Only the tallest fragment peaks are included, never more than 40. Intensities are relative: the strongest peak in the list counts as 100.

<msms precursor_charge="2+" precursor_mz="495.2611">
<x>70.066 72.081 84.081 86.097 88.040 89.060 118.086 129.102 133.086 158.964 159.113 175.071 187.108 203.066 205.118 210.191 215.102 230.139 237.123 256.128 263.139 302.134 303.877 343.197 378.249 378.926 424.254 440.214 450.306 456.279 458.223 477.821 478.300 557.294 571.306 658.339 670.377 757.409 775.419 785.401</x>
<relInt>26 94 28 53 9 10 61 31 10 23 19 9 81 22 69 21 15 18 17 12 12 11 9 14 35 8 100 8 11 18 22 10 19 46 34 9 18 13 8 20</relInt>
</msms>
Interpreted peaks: 205.118 = y2, 557.294 = b5, 670.377 = b6, 785.401 = b7, 88.040 = y1-H2O, 187.108 = y2-H2O, 302.134 = y3-H2O, 757.409 = a7, 72.081 = imm V, 86.097 = imm L/I
Proposed sequence: LTNDILDVS (55%); else none of these (45%)

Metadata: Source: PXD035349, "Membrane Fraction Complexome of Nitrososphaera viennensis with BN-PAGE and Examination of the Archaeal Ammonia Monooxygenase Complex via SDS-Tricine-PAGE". The sample is from Nitrososphaera viennensis EN76. Experimental condition: strain: EN76; material: membrane fraction; medium: freshwater medium with ammonium chloride and pyruvate; setting: continuous bioreactor culture; extract: n-dodecyl-beta-D-maltoside solubilised membrane proteins, gel bands. enzyme=trypsin. Instrument = Q Exactive HF. The peak lists were processed by MaxQuant, which moves fragments of known charge to their 1+ m/z.